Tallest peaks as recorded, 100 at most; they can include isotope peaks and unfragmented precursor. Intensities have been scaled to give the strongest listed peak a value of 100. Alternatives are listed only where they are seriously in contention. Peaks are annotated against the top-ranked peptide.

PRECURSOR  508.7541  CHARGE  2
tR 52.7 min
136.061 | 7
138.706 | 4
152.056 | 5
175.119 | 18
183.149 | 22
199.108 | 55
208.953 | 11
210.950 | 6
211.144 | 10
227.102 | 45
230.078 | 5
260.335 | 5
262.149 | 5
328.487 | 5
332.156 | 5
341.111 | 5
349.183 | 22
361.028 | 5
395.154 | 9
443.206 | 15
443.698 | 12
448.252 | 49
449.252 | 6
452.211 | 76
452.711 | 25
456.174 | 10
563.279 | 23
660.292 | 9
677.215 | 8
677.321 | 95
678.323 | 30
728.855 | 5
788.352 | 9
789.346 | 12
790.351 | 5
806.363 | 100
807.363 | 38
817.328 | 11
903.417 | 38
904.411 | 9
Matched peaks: 175.119 y1 | 183.149 a2 | 199.108 PE-CO internal | 211.144 b2 | 227.102 PE internal | 230.078 ND internal | 262.149 y2 | 332.156 y3-NH3 | 349.183 y3 | 443.206 y8-H2O²⁺ | 443.698 y8-NH3²⁺ | 448.252 y4 | 449.252 y4 iso1 | 452.211 y8²⁺ | 452.711 y8²⁺ iso1 | 456.174 PEND internal | 563.279 y5 | 660.292 y6-NH3 | 677.321 y6 | 678.323 y6 iso1 | 788.352 y7-H2O | 806.363 y7 | 807.363 y7 iso1 | 903.417 y8
Peptide candidates: {"LPENDVSSR": 0.99}
Elemental formula: C41H69N13O17
Bond coverage: 8 of 8
From protein: Probable mannosyl-oligosaccharide alpha-1,2-mannosidase 1B (mns1B, Q4WRZ5)
Order not fixed by the main ion series: none

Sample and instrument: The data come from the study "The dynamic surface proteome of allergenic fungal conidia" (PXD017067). Recorded for this sample: strain: CEA10; material: resting conidia. Peptides were generated by digestion with trypsin. What were the spectra measured on? Q Exactive.